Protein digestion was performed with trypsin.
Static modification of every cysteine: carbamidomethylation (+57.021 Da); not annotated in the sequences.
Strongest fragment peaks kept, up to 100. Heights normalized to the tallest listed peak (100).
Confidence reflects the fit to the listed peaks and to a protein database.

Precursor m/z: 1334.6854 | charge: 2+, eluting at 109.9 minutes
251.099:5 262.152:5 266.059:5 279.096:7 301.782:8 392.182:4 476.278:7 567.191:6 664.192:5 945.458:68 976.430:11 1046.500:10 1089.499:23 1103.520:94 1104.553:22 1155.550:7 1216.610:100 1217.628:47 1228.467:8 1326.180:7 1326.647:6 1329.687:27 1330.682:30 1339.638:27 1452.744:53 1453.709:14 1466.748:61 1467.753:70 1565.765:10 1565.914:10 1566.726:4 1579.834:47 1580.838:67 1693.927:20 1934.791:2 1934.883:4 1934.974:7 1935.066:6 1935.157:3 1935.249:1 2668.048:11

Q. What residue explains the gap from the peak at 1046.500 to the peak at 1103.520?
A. Gap 57.020: glycine (G), residue mass 57.021.

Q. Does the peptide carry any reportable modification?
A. Modifications to report: none.

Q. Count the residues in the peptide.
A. It has 23 residues.

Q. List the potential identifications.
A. DYVDQLNQILHILGTPNEETLSR (almost certain)

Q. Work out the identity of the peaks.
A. 251.099 is a2, 262.152 is y2, 279.096 is b2, 476.278 is y4, 945.458 is y8, 976.430 is b8, 1046.500 is y9, 1089.499 is b9, 1103.520 is y10, 1216.610 is y11, 1326.180 is precursor-NH3^2, 1329.687 is y12, 1330.682 is y12 isotope, 1339.638 is b11, 1452.744 is b12, 1466.748 is y13, 1467.753 is y13 isotope, 1579.834 is y14, 1580.838 is y14 isotope, 1934.974 is b17

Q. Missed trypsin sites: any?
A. No missed cleavages.

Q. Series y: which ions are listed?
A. y2, y4, y8, y9, y10, y11, y12, y13 and y14.

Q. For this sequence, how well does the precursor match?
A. +2.2 ppm, based on a calculated m/z of 1334.6825.